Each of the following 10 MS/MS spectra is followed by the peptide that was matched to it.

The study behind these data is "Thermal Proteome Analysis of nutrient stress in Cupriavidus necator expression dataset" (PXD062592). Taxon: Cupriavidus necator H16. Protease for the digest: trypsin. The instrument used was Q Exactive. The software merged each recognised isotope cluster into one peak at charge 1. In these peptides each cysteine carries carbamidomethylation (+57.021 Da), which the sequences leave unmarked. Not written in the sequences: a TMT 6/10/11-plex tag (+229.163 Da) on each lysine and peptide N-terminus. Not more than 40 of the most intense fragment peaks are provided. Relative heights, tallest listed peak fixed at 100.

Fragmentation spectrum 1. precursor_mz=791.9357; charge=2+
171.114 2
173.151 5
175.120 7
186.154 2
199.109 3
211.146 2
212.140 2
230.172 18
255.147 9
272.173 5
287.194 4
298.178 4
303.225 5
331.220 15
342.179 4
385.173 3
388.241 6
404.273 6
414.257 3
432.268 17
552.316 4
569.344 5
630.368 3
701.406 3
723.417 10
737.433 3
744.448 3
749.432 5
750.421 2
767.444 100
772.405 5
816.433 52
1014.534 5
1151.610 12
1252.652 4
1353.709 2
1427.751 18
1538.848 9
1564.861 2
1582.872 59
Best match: TTPTADPTPLSPR [0.99]
Backbone bonds with an ion: 8 of 12
Peaks accounted for: 171.114 internal-TP-28; 175.120 y1; 199.109 internal-TP; 211.146 internal-PL; 230.172 cleaved tag; 255.147 y2-17; 272.173 y2; 298.178 internal-PLS; 303.225 a1; 331.220 b1; 342.179 y3-17; 385.173 internal-PTAD; 404.273 a2; 414.257 b2-18; 432.268 b2; 552.316 y5-17; 569.344 y5; 630.368 b4; 701.406 b5; 749.432 y7-18; 750.421 y7-17; 767.444 y7; 816.433 b6; 1014.534 b8; 1151.610 y11; 1252.652 y12; 1582.872 prec

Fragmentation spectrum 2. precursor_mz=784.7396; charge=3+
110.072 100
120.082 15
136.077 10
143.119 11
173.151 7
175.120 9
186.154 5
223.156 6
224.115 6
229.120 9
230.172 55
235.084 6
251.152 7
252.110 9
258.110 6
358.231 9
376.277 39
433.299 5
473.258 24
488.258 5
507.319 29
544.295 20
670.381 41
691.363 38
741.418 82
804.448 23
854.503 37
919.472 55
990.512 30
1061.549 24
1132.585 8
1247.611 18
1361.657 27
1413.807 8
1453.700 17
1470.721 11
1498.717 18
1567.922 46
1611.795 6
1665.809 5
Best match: QDAFLDAAADNHLAYMK [0.99]
Backbone bonds with an ion: 16 of 16
Peaks accounted for: 110.072 immonium H; 120.082 immonium F; 136.077 immonium Y; 223.156 internal-HL-28; 224.115 internal-NH-28; 229.120 internal-LD; 230.172 cleaved tag; 251.152 internal-HL; 252.110 internal-NH; 258.110 internal-DAA; 358.231 b1; 376.277 y1; 473.258 b2; 507.319 y2; 544.295 b3; 670.381 y3; 691.363 b4; 741.418 y4; 804.448 b5; 854.503 y5; 919.472 b6; 990.512 b7; 1061.549 b8; 1132.585 b9; 1247.611 b10; 1361.657 b11; 1470.721 a12; 1498.717 b12; 1611.795 b13; 1665.809 b14-17

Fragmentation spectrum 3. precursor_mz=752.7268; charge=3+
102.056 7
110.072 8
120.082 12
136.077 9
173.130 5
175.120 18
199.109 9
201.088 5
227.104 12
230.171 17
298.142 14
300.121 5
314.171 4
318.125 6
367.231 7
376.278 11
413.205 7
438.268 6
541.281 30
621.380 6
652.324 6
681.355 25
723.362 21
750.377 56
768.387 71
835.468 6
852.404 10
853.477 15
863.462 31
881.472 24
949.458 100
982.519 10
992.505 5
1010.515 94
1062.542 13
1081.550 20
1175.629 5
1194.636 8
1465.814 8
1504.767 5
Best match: HAGGESLEALLPEAFAVCR [0.99]
Backbone bonds with an ion: 13 of 18
Peaks accounted for: 102.056 immonium E; 110.072 immonium H; 120.082 immonium F; 175.120 y1; 199.109 internal-PE-28; 201.088 internal-EA; 227.104 internal-PE; 230.171 cleaved tag; 298.142 internal-PEA; 314.171 internal-LEA; 318.125 y2-17; 367.231 b1; 438.268 b2; 541.281 b9(2+); 652.324 y5; 681.355 b5; 723.362 y6; 750.377 b6-18; 768.387 b6; 852.404 y7; 853.477 a7; 863.462 b7-18; 881.472 b7; 949.458 y8; 982.519 a8; 992.505 b8-18; 1010.515 b8; 1062.542 y9; 1081.550 b9; 1175.629 y10; 1194.636 b10

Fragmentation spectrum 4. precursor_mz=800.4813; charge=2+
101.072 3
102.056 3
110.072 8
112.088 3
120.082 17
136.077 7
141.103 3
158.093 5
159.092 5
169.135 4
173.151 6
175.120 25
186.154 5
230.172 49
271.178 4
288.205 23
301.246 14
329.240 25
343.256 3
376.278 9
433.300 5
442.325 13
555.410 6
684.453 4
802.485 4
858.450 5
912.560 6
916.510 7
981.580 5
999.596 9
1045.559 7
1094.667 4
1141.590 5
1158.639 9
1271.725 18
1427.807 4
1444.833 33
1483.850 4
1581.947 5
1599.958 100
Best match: VLLEDLSLAELR [0.99]
Backbone bonds with an ion: 8 of 11
Peaks accounted for: 102.056 immonium E; 112.088 immonium R-17; 158.093 y1-17; 175.120 y1; 230.172 cleaved tag; 271.178 y2-17; 288.205 y2; 301.246 a1; 329.240 b1; 442.325 b2; 555.410 b3; 684.453 b4; 912.560 b6; 916.510 y8; 981.580 b7-18; 999.596 b7; 1045.559 y9; 1094.667 b8-18; 1158.639 y10; 1271.725 y11; 1599.958 prec

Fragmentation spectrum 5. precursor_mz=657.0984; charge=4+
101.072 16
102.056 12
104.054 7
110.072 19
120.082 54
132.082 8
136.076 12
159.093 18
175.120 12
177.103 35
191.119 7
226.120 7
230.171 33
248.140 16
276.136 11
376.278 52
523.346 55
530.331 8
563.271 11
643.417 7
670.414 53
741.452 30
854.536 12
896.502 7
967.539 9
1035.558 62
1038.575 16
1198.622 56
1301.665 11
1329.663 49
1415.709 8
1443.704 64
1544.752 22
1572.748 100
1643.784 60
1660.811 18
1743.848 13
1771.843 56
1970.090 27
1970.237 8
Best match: MSDKDYMNEAQLAFFK [0.99]
Backbone bonds with an ion: 12 of 15
Peaks accounted for: 101.072 immonium Q; 102.056 immonium E; 104.054 immonium M; 120.082 immonium F; 136.076 immonium Y; 230.171 cleaved tag; 376.278 y1; 523.346 y2; 563.271 b3; 670.414 y3; 741.452 y4; 854.536 y5; 1035.558 b5; 1198.622 b6; 1301.665 a7; 1329.663 b7; 1415.709 a8; 1443.704 b8; 1544.752 a9; 1572.748 b9; 1643.784 b10; 1743.848 a11; 1771.843 b11

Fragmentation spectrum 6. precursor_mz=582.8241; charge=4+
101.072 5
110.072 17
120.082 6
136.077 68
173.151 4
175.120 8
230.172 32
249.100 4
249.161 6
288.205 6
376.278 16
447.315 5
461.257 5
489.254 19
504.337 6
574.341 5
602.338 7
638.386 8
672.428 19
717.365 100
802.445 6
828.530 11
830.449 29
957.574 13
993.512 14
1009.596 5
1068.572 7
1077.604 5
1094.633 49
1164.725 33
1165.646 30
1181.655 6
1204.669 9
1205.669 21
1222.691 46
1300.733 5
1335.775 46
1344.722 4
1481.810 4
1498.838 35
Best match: DGSLDIYIQHERPAGAK [0.99]
Backbone bonds with an ion: 13 of 16
Peaks accounted for: 101.072 immonium Q; 110.072 immonium H; 136.077 immonium Y; 230.172 cleaved tag; 376.278 y1; 447.315 y2; 461.257 a3; 489.254 b3; 504.337 y3; 574.341 a4; 602.338 b4; 672.428 y5; 717.365 b5; 828.530 y6; 830.449 b6; 957.574 y7; 993.512 b7; 1077.604 y8-17; 1094.633 y8; 1205.669 y9-17; 1222.691 y9; 1335.775 y10; 1481.810 y11-17; 1498.838 y11

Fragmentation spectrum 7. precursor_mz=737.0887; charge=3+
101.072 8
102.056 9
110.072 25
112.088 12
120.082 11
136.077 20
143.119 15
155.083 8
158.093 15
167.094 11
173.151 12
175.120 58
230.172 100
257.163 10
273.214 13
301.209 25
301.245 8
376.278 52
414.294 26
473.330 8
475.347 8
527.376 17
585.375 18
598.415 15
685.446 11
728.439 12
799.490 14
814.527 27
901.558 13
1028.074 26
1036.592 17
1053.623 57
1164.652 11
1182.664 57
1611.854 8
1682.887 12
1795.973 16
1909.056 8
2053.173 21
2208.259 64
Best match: AILASGGLDEPSQRPVLTR [0.99]
Backbone bonds with an ion: 10 of 18
Peaks accounted for: 101.072 immonium Q; 102.056 immonium E; 112.088 immonium R-17; 158.093 y1-17; 175.120 y1; 230.172 cleaved tag; 273.214 a1; 301.209 b1; 414.294 b2; 527.376 b3; 585.375 y5; 598.415 b4; 685.446 b5; 799.490 b7; 1036.592 y9-17; 1053.623 y9; 1164.652 y10-18; 1182.664 y10; 1611.854 y15; 1682.887 y16; 1795.973 y17; 1909.056 y18

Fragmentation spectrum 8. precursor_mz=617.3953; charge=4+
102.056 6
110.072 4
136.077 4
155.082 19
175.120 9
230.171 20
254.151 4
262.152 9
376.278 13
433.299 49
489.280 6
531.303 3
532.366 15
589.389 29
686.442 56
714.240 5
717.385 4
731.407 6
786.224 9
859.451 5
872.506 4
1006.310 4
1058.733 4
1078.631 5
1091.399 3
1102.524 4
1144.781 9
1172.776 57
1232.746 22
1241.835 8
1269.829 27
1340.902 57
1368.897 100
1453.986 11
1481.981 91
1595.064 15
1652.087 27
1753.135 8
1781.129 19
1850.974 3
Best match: KKNNPVLIGEPGVGK [0.99]
Backbone bonds with an ion: 12 of 14
Peaks accounted for: 102.056 immonium E; 155.082 internal-PG; 230.171 cleaved tag; 254.151 internal-PGV; 376.278 y1; 433.299 y2; 532.366 y3; 589.389 y4; 686.442 y5; 872.506 y7; 1058.733 b3; 1144.781 a4; 1172.776 b4; 1241.835 a5; 1269.829 b5; 1340.902 a6; 1368.897 b6; 1453.986 a7; 1481.981 b7; 1595.064 b8; 1652.087 b9; 1753.135 a10; 1781.129 b10

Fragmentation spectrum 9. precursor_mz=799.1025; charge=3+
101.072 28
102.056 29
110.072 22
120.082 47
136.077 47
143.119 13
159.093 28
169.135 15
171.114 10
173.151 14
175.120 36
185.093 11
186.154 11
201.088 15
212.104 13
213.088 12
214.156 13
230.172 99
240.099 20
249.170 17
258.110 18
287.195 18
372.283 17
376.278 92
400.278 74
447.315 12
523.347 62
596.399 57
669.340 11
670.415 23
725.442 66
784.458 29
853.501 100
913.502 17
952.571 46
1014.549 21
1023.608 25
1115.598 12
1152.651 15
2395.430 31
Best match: GIPVEQVAEQTTENFFK [0.99]
Backbone bonds with an ion: 15 of 16
Peaks accounted for: 101.072 immonium Q; 102.056 immonium E; 120.082 immonium F; 143.119 internal-VA-28; 171.114 internal-VA; 201.088 internal-AE; 230.172 cleaved tag; 240.099 internal-EQ-18; 258.110 internal-EQ; 287.195 b1; 372.283 a2; 376.278 y1; 400.278 b2; 523.347 y2; 596.399 b4; 670.415 y3; 725.442 b5; 784.458 y4; 853.501 b6; 913.502 y5; 952.571 b7; 1014.549 y6; 1023.608 b8; 1115.598 y7; 1152.651 b9

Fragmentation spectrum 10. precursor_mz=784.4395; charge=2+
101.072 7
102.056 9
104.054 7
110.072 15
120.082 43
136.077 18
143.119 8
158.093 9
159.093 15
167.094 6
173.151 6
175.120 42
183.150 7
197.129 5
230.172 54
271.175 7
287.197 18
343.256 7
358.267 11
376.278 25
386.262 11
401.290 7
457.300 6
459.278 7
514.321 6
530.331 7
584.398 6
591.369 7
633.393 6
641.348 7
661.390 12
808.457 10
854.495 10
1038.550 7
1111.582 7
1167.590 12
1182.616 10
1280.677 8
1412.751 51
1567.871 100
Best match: GVAGFFTEELLR [0.99]
Backbone bonds with an ion: 10 of 11
Peaks accounted for: 102.056 immonium E; 120.082 immonium F; 158.093 y1-17; 175.120 y1; 230.172 cleaved tag; 271.175 y2-17; 358.267 a2; 386.262 b2; 401.290 y3; 457.300 b3; 514.321 b4; 530.331 y4; 633.393 a5; 641.348 y11(2+); 661.390 b5; 808.457 b6; 1038.550 b8; 1111.582 y9; 1167.590 b9; 1182.616 y10; 1280.677 b10; 1567.871 prec